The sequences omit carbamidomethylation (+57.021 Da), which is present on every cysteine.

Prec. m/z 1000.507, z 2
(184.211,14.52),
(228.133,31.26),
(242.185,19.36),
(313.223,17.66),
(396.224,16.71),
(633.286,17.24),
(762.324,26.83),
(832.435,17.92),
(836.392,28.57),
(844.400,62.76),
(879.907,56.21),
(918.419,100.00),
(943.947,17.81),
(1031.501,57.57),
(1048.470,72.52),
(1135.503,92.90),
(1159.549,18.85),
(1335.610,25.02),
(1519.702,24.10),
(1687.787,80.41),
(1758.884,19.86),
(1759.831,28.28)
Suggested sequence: IKAPASCLQLGVENNEEK (probable)
Modifications: only the fixed ones; Monoisotopic mass: 1999.0044 Da; Share of listed intensity explained: 57%; Bond coverage: 8 of 17; From protein: Fatty acid synthase (A0A7M7H896); Position in protein: 2161-2178; Taxon: Nasonia vitripennis; Precursor neutral mass: 1998.999 Da
Labelled peaks: 633.286 y5; 762.324 y6; 918.419 y8; 1031.501 y9; 1159.549 y10; 1519.702 y13; 1687.787 y15; 844.400 y15++; 879.907 y16++; 242.185 b2; 313.223 b3

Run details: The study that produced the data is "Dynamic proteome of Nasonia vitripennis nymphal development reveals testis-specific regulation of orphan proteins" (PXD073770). Organism of origin: Nasonia vitripennis. Cleavage enzyme: trypsin. These spectra were measured on Q Exactive HF.